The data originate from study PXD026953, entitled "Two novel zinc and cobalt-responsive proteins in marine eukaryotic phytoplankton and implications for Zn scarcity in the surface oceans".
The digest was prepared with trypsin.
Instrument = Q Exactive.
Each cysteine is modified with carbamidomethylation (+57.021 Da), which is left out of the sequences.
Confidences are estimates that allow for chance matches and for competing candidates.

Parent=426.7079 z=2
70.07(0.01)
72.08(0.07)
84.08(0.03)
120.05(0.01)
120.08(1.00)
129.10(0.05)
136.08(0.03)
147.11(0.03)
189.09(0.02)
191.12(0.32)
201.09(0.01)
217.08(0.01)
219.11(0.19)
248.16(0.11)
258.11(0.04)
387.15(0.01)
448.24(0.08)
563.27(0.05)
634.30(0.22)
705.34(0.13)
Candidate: FAADAETK [confident]
Mods: none | Monoisotopic mass: 851.4025 Da | Share of listed intensity explained: 94% | Backbone bonds with an ion: 6 of 7 | Neutral mass: 851.401 Da
Fragment matches: 120.08 (Imm-F) | 191.12 (a2) | 634.30 (y6) | 219.11 (b2) | 705.34 (y7) | 248.16 (y2) | 448.24 (y4) | 563.27 (y5) | 129.10 (y1-H2O) | 258.11 (internal AAD) | 147.11 (y1) | 84.08 (Imm-K-NH3) | 201.09 (internal AE) | 387.15 (internal ADAE)